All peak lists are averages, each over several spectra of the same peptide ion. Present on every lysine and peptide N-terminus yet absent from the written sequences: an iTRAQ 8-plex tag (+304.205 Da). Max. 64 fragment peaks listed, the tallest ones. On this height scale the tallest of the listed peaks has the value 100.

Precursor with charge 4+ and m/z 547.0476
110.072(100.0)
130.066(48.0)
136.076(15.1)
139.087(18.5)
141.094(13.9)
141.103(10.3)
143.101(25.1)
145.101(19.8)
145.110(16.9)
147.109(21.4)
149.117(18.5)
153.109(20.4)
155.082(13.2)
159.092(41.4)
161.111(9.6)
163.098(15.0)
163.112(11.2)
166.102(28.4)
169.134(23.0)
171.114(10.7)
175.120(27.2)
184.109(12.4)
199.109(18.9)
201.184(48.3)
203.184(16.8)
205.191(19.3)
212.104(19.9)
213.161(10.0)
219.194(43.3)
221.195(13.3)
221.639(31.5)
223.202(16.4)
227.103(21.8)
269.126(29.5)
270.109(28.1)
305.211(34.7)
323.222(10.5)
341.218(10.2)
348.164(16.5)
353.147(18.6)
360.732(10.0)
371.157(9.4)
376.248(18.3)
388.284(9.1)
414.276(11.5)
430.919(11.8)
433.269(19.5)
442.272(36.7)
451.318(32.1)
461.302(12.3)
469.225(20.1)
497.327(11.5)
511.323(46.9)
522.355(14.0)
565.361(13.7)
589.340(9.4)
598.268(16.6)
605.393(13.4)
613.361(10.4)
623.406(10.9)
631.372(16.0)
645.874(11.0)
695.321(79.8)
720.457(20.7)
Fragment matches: y1 +R (175.12); y3 +MY (469.23); y4 +E (598.27); y5 +P (695.32); y5++ (348.16); b1 +H (442.27); b1++ (221.64); b2 +F (589.34); b3++ +K (511.32); b3+++ (341.22); b6++ +PGD (645.87); b6+++ (430.92); a1 (414.28); internal-PGD (270.11); internal-PGDT (371.16); Imm-H (110.07); Imm-Y (136.08); whole tag (305.21)
Leading candidate: HFKPGDTVPEMYR
Match probability: 99%
Formula: C85[13C]14H153N25[15N]2O26S | Theoretical neutral mass: 2184.1611 Da | Cleavages seen: 8 of 12 | Protein match: Nickel/cobalt homeostasis protein RcnB (rcnB, P64534) | Order not fixed by the main ion series: P4-D6, T7-V8, M11-Y12

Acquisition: Taxonomy: Escherichia coli. Precursors were fragmented using HCD.